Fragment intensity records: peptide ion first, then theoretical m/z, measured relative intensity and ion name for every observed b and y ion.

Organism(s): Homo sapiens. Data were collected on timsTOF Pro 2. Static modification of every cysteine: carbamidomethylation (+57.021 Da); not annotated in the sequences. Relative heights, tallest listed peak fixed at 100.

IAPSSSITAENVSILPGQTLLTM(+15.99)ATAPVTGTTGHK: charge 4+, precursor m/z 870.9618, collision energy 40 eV
341.193|75.9 y3
456.245|62.1 b5
543.277|23.4 b6
644.322|64.3 y13++
656.361|92.0 b7
701.358|16.8 y7
757.409|95.6 b8
807.930|83.2 y16++
828.446|97.1 b9
897.479|57.7 y9
957.489|78.1 b10
968.516|38.0 y10
999.520|81.0 y20++
1056.062|89.8 y21++
1069.564|52.5 y11
1071.532|15.3 b11
1140.601|86.1 y12
1156.120|74.5 y23++
1205.654|97.8 y24++
1370.716|100.0 b14

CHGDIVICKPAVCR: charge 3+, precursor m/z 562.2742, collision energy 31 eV
335.150|100.0 y2
505.255|89.5 y4
583.229|70.9 b5
602.308|62.9 y5
682.298|88.7 b6
890.434|94.3 y7

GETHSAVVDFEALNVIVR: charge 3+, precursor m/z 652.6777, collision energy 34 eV
425.178|84.8 b4
486.340|73.3 y4
512.210|70.7 b5
522.243|87.5 b10++
583.247|52.9 b6
600.383|55.0 y5
622.283|100.0 b12++
682.315|38.2 b7
713.467|86.9 y6
781.384|17.8 b8
784.504|81.2 y7
896.411|89.6 b9
913.547|26.7 y8
1043.479|70.2 b10
1243.559|52.3 b12

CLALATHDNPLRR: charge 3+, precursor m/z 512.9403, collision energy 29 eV
274.122|17.8 b2
331.220|21.9 y2
345.159|20.3 b3
454.246|25.3 y7++
458.243|10.4 b4
504.770|18.3 y8++
529.280|12.2 b5
540.289|20.9 y9++
596.831|23.2 y10++
632.349|100.0 y11++
655.400|10.5 y5
688.891|16.6 y12++
770.427|14.2 y6
882.414|13.6 b8
907.486|19.6 y7

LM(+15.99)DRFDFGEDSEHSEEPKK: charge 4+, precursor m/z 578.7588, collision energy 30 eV
372.261|70.1 y3
397.679|100.0 b6++
593.273|58.3 y10++
621.758|69.5 b10++
630.346|31.5 y5
679.323|5.3 b5
686.305|81.8 y12++
759.839|86.6 y13++
794.350|70.6 b6
854.437|47.1 y7
983.479|47.1 y8
998.440|64.2 b8